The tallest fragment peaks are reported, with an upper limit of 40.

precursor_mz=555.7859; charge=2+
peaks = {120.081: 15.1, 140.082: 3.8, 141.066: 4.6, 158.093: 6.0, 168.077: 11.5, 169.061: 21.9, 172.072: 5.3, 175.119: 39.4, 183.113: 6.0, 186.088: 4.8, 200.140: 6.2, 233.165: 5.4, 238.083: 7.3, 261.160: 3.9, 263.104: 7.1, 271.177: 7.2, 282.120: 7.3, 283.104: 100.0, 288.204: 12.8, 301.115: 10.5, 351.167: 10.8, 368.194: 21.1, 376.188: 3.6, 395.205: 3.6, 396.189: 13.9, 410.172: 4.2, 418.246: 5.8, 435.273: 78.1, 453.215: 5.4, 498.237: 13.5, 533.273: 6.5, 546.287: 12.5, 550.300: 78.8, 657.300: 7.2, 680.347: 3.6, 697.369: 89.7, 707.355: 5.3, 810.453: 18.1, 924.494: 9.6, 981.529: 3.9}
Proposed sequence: QGNLFDFLR picked at isotope +1, probability 0.85
Mods: none
Formula: C51H76N14O14
Cleavages seen: 7 of 8
Neutral mass: 1109.557 Da (M+1 peak)
Stretches of unproven order: Q1-G2
What each peak is: 175.119 (y1) | 288.204 (y2) | 435.273 (y3) | 550.300 (y4) | 697.369 (y5) | 810.453 (y6) | 924.494 (y7) | 186.088 (b2) | 271.177 (y2-NH3) | 418.246 (y3-NH3) | 533.273 (y4-NH3) | 680.347 (y5-NH3) | 168.077 (b2-H2O) | 169.061 (b2-NH3) | 282.120 (b3-H2O) | 283.104 (b3-NH3) | 395.205 (b4-H2O) | 396.189 (b4-NH3) | 657.300 (b6-H2O) | 158.093 (a2) | 546.287 (precursor-H2O^2) | 172.072 (int(GN)) | 233.165 (int(LF-CO)) | 261.160 (int(LF)) | 263.104 (int(FD)) | 376.188 (int(LFD)) | 410.172 (int(FDF)) | 120.081 (Imm-F)

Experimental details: This one is from Homo sapiens. Proteins were subjected to digestion with trypsin. Fragmentation | HCD.